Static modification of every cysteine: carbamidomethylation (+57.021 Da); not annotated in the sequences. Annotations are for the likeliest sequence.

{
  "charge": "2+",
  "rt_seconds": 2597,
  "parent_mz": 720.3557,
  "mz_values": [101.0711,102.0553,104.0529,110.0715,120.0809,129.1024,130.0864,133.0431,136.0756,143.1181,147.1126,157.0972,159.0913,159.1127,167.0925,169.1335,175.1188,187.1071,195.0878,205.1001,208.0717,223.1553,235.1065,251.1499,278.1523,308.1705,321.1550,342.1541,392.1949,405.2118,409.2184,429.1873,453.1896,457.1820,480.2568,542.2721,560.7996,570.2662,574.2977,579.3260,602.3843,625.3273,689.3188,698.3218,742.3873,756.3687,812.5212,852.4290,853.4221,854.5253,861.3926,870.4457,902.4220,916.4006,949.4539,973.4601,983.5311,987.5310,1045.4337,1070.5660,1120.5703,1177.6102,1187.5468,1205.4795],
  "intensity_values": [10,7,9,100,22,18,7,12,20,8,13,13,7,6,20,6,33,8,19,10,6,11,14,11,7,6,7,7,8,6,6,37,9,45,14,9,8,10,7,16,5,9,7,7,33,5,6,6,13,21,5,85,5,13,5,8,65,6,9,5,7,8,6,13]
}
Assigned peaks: 175.1188 y(1), 409.2184 y(3), 480.2568 y(4), 579.3260 y(5), 742.3873 y(6), 870.4457 y(7), 983.5311 y(8), 560.7996 y(9)^2, 1177.6102 y(10), 457.1820 b(4), 570.2662 b(5), 698.3218 b(6), 861.3926 b(7), 321.1550 y(2)-NH3, 392.1949 y(3)-NH3, 853.4221 y(7)-NH3, 235.1065 a(2), 429.1873 a(4), 542.2721 a(5), 167.0925 int GH-CO, 195.0878 int GH, 223.1553 int HI-CO, 251.1499 int HI, 308.1705 int GHI, 342.1541 int FGH, 405.2118 int IQY, 101.0711 Imm-Q, 110.0715 Imm-H, 120.0809 Imm-F, 136.0756 Imm-Y
First choice: DFGHIQYVAAYR
Chance of being right: 99%
Not ruled out: -
Mods: none
Formula: C67H94N18O18
Calculated mass: 1438.6993 Da
Explained intensity: 69%
Bonds covered: 9 of 11
Observed mass: 1438.697 Da
Order taken from the database: D1-F2, A10-Y11

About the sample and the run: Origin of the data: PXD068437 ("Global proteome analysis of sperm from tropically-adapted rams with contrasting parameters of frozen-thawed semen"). Sample species: Ovis aries. Sample conditions: strain: hair sheep. Enzymatic digestion was performed using trypsin. The measurements were made on Q Exactive Plus.